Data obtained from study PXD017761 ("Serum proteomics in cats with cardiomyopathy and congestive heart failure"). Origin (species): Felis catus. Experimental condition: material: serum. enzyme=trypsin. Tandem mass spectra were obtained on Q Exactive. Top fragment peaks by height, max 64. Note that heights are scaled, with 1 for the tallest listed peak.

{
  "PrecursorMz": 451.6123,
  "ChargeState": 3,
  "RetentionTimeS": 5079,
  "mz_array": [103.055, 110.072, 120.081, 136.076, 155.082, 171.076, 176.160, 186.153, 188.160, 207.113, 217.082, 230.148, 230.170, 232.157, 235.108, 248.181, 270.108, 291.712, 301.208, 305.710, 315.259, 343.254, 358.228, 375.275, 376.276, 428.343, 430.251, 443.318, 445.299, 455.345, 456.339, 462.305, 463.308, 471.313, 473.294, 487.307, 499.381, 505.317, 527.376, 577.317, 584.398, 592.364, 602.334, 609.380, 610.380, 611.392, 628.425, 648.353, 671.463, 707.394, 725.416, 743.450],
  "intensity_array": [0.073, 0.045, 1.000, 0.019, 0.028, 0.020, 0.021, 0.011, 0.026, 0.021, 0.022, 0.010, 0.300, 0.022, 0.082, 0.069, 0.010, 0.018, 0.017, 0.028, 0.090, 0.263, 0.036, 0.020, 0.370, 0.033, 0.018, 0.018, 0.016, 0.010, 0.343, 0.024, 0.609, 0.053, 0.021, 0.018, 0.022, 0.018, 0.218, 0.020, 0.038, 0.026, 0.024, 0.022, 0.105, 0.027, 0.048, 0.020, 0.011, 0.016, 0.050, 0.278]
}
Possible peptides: {"(tmt)-LLATDFSK(tmt)": "high, 99%"}
Molecular formula: C57[13C]8H107N11[15N]2O17 | Theoretical neutral mass: 1351.8117 Da | From protein: Protein AMBP (AMBP, E1CJT2) | Position in protein: 219-226 | Protein's organism: Felis catus | Precursor neutral mass: 1351.815 Da | Residues whose order the peaks leave open: none
Peak labels: Imm-F at 120.081, internal-FS-CO at 207.113, internal-TD at 217.082, whole tag at 230.170, y_2^2 at 232.157, internal-FS at 235.108, a_1 at 315.259, b_1 at 343.254, y_1 at 376.276, a_2 at 428.343, y_2-H2O at 445.299, b_2 at 456.339, y_2 at 463.308, a_3 at 499.381, b_3 at 527.376, y_3-H2O at 592.364, y_3 at 610.380, b_4 at 628.425, y_4-H2O at 707.394, b_5 at 743.450